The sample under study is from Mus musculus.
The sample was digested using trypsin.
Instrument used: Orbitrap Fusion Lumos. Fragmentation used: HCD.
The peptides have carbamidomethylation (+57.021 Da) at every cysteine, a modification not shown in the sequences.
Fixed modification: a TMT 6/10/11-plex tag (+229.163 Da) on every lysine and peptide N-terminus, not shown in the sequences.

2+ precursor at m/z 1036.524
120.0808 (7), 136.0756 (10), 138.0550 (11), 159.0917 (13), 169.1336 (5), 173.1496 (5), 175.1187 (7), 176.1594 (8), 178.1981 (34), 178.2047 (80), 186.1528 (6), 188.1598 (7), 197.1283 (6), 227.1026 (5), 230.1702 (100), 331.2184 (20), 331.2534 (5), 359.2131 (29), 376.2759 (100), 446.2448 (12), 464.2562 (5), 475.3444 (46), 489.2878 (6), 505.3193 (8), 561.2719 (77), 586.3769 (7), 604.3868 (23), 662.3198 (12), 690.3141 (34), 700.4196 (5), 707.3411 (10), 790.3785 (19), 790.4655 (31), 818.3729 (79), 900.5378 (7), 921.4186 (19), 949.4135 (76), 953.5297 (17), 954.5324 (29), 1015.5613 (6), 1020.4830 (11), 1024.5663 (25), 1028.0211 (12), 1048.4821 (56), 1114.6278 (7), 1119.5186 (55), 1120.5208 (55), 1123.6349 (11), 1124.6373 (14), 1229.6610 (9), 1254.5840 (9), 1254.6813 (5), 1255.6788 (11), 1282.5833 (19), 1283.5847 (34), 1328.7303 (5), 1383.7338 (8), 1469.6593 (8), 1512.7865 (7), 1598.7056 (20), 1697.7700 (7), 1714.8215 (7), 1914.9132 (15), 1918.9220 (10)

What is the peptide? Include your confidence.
{"ESDEQMVAYWEVK": "99%"}

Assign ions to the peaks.
136.0756 (imm Y), 159.0917 (imm W), 230.1702 (tag ion), 331.2184 (a1), 359.2131 (b1), 376.2759 (y1), 446.2448 (b2), 475.3444 (y2), 561.2719 (b3), 586.3769 (y3-H2O), 604.3868 (y3), 662.3198 (a4), 690.3141 (b4), 790.3785 (a5), 790.4655 (y4), 818.3729 (b5), 921.4186 (a6), 949.4135 (b6), 953.5297 (y5), 1020.4830 (a7), 1024.5663 (y6), 1048.4821 (b7), 1119.5186 (b8), 1120.5208 (b8 isotope), 1123.6349 (y7), 1124.6373 (y7 isotope), 1254.5840 (a9), 1254.6813 (y8), 1282.5833 (b9)

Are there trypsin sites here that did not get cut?
No missed cleavages.

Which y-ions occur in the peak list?
y1, y2, y3, y4, y5, y6, y7 and y8.

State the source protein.
Phosphatidylcholine transfer protein (Pctp, P53808), residues 92 to 104.

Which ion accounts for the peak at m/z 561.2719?
For m/z 561.2719, the assignment is b3: the first 3 residues (ESD), charge 1+.